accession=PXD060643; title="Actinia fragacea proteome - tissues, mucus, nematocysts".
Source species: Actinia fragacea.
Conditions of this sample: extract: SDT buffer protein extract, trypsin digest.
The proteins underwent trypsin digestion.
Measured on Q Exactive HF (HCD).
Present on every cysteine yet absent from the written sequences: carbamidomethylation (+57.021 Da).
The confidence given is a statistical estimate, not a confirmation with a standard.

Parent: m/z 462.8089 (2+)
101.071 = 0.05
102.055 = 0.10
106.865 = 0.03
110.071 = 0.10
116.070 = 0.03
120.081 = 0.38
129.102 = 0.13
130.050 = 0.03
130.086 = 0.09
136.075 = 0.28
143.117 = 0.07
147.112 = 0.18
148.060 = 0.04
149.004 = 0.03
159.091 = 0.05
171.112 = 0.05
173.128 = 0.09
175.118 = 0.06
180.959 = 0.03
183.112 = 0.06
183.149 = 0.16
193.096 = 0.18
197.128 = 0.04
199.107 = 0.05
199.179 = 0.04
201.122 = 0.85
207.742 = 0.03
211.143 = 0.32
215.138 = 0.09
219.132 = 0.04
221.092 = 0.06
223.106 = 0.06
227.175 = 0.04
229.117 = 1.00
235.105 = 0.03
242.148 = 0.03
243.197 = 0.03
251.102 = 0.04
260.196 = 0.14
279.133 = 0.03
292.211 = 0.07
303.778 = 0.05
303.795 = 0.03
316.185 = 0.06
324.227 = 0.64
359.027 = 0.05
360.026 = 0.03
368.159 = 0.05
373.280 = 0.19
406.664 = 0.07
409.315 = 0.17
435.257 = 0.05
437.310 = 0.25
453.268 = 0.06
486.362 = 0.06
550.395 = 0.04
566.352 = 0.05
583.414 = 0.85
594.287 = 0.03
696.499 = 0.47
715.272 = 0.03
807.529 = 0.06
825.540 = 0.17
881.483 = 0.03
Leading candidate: VEIPLLIK
Certainty: high, 99%
Mods: none
Chemical formula: C45H81N9O11
Calculated monoisotopic mass: 923.6056 Da
Matched intensity: 68%
Backbone bonds with an ion: 7 of 7
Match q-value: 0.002
Protein: Dynamin-related protein DNM1-like (LOC116298052, A0A6P8I472)
Position in protein: 320-327
Specificity: one end was not made by the enzyme
Residues whose order the peaks leave open: none
Peak identities:
* 229.117 = b2
* 583.414 = y5
* 201.122 = a2
* 324.227 = int(IPL)
* 696.499 = y6
* 211.143 = int(IP)
* 437.310 = int(IPLL)
* 373.280 = y3
* 147.112 = y1
* 825.540 = y7
* 183.149 = int(IP-CO)
* 260.196 = y2
* 129.102 = y1-H2O
* 102.055 = Imm-E
* 130.086 = y1-NH3
* 292.211 = y5++
* 486.362 = y4
* 807.529 = y7-H2O
* 453.268 = int(EIPL)
* 199.179 = int(LL-CO)
* 227.175 = int(LL)